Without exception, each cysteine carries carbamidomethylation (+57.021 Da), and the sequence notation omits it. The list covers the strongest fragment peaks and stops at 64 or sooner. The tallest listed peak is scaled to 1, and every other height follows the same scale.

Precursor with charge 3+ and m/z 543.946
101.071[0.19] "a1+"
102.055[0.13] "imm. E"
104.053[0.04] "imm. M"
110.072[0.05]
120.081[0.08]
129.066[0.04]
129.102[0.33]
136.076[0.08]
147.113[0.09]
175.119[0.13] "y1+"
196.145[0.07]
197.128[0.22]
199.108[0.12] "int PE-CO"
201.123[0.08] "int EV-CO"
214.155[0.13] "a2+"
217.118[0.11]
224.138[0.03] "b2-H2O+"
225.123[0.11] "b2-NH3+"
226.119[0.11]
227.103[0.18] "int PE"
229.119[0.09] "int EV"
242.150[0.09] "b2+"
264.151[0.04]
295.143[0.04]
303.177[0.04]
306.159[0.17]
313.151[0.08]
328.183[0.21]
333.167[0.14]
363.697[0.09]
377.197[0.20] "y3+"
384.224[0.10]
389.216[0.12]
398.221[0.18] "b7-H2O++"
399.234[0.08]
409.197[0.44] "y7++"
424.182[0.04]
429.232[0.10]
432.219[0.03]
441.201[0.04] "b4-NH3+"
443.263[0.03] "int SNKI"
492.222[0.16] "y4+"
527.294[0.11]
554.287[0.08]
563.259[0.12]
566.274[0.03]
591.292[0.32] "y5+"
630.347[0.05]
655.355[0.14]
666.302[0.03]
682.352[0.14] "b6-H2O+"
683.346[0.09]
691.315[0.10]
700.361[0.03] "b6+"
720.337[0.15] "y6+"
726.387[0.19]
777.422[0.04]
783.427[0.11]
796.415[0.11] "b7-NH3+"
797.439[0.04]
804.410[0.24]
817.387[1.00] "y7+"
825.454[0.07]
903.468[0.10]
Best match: QLESNKIPEVDMAR
P(correct): 99%
Modifications: none; Chemical formula: C68H116N20O24S; Intensity explained: 51%; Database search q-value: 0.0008; Protein match: Prosaposin (Psap, Q61207); Location: 152-165; Taxon: Mus musculus; Residues whose order the peaks leave open: Q1-L2, E3-K6, M12-A13
Likely co-fragmented peptide: RELQQAVLQMEQR (3+), giving 303.18 = y2+, 399.23 = b3+, 432.22 = y3+, 527.29 = b4+, 563.26 = y4+, 655.36 = b5+, 691.32 = y5+, 726.39 = b6+, 825.45 = b7+, 903.47 = y7+

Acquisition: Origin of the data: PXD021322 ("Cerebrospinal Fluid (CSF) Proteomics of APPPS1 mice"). Taxon: Mus musculus. The peptides result from digestion with trypsin. Instrument and fragmentation method: Q Exactive, HCD.